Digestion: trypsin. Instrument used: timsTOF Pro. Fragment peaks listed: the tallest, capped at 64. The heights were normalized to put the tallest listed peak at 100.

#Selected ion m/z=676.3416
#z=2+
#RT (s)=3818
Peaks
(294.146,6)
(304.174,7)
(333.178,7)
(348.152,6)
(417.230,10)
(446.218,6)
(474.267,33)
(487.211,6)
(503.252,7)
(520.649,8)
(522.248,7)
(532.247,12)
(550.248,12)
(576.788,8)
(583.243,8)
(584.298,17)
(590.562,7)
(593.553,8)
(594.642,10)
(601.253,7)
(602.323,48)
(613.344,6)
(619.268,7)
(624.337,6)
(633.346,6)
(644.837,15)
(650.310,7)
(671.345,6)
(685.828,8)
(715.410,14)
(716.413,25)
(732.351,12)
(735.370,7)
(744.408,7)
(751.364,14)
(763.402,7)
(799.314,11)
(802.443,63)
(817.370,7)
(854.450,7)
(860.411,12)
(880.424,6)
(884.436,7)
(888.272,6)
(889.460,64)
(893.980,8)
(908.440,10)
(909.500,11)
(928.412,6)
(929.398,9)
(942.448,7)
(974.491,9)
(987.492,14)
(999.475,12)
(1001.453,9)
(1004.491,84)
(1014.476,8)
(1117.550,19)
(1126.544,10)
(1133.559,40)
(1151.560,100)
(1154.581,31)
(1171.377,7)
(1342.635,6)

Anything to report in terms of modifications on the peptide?
Nope.

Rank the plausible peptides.
1) SLFDSSLQGIER (confidence 0.99)

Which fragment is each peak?
1151.56 = y10+, 1004.49 = y9+, 889.46 = y8+, 802.44 = y7+, 602.32 = y5+, 1133.56 = y10-H2O+, 474.27 = y4+, 715.41 = y6+, 987.49 = y9-NH3+, 550.25 = b5+, 732.35 = b7-H2O+, 532.25 = b5-H2O+, 860.41 = b8-H2O+, 619.27 = b6-H2O+

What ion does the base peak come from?
The peak at m/z 1151.560 is y10+: the last 10 residues (FDSSLQGIER), charge 1+.

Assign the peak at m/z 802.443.
That's y7+ at m/z 802.443, in other words the last 7 residues (SLQGIER), charge 1+.

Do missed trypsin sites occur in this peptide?
None.

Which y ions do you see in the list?
y4, y5, y6, y7, y8, y9 and y10.